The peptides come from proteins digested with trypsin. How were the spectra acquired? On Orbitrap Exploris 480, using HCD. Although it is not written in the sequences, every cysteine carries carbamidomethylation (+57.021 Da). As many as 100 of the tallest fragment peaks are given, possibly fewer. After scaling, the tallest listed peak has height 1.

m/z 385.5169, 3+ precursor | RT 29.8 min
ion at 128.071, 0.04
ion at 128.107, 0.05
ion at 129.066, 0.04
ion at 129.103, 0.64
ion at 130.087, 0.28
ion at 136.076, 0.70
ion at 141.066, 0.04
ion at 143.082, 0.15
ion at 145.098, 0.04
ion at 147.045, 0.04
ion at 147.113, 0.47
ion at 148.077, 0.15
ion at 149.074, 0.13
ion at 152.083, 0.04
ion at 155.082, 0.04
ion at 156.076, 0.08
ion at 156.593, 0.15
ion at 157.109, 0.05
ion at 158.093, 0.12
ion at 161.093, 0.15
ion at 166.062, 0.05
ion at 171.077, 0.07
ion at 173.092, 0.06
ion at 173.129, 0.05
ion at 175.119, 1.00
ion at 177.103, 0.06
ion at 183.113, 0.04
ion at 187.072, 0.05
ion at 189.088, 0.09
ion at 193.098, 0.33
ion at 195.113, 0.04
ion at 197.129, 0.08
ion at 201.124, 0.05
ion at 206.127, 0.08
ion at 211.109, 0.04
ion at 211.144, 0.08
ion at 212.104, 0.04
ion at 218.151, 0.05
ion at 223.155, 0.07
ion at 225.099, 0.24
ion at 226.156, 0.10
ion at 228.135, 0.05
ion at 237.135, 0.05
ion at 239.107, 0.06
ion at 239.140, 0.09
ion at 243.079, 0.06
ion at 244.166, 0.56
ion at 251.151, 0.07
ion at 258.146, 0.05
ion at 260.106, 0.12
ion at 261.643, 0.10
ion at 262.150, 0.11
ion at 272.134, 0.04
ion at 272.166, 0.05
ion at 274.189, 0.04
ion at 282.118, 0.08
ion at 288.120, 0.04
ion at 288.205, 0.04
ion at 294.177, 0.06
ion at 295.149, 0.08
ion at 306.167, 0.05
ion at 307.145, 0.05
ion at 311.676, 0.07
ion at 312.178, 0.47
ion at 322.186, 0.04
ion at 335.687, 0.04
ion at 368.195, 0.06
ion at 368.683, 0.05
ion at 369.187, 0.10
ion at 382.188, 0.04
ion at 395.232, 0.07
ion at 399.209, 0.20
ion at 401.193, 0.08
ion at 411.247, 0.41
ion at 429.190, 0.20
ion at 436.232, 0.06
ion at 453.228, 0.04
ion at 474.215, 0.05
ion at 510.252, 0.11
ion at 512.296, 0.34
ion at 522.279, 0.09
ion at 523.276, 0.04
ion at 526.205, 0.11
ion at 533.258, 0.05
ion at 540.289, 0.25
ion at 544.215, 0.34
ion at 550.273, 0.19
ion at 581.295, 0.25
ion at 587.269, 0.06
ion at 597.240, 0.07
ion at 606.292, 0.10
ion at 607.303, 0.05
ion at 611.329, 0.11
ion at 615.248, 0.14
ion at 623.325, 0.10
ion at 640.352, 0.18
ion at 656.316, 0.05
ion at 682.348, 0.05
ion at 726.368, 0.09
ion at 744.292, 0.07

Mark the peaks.
175.12 -> y1 +R | 312.18 -> y2 +H | 156.59 -> y2++ | 411.25 -> y3 +V | 206.13 -> y3++ | 540.29 -> y4 +E | 611.33 -> y5 +A | 306.17 -> y5++ | 225.10 -> b2 +HS | 282.12 -> b3 +G | 429.19 -> b4 +F | 544.22 -> b5 +N[Deamidated] | 615.25 -> b6 +A | 744.29 -> b7 +E | 157.11 -> y1-H2O | 158.09 -> y1-NH3 | 295.15 -> y2-NH3 | 148.08 -> y2-NH3++ | 522.28 -> y4-H2O | 261.64 -> y4-H2O++ | 526.21 -> b5-H2O | 597.24 -> b6-H2O | 401.19 -> a4

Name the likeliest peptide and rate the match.
HSGFN[Deamidated]AEVHR
Certainty: 99%
Could also be: none

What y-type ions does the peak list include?
y1, y2, y3, y4 and y5.

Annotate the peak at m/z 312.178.
m/z 312.178 is due to y2, that is, the last 2 residues (HR), charge 1+.